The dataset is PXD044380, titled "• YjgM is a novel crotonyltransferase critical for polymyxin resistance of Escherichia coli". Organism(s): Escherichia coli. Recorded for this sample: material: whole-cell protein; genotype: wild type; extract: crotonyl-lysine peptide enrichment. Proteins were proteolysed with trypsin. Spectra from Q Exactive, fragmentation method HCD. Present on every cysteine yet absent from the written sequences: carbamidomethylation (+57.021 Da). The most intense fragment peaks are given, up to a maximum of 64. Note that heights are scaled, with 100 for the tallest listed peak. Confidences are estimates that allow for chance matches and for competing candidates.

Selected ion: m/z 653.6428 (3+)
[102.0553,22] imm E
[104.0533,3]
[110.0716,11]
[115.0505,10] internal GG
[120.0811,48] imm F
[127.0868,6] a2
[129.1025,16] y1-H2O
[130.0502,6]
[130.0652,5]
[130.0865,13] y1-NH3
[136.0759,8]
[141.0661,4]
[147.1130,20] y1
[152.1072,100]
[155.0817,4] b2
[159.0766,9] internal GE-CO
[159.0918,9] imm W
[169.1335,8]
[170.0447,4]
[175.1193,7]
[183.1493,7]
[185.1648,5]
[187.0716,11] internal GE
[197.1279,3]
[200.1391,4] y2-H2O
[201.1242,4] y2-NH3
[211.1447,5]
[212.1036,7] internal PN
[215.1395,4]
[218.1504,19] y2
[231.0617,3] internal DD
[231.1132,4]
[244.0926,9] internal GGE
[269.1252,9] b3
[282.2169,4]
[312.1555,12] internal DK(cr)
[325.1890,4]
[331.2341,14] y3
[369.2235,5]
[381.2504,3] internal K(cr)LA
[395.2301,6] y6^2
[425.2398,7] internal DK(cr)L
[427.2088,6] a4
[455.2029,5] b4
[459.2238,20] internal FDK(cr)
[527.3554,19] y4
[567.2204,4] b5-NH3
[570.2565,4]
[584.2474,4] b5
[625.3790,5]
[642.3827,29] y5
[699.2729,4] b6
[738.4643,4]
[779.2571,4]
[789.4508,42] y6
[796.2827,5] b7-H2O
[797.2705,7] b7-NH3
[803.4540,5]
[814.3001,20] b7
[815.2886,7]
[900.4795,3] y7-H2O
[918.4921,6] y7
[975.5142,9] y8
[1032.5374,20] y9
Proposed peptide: GPNWEDDLGGEFDK(cr)LAK
Match confidence: confident
Matched intensity: 67%
Bond coverage: 15 of 16
Protein match: Respiratory nitrate reductase 1 beta chain (narH, P11349)
Location: 141-157
Species: Escherichia coli
Observed mass: 1957.907 Da
Order taken from the database: G1-P2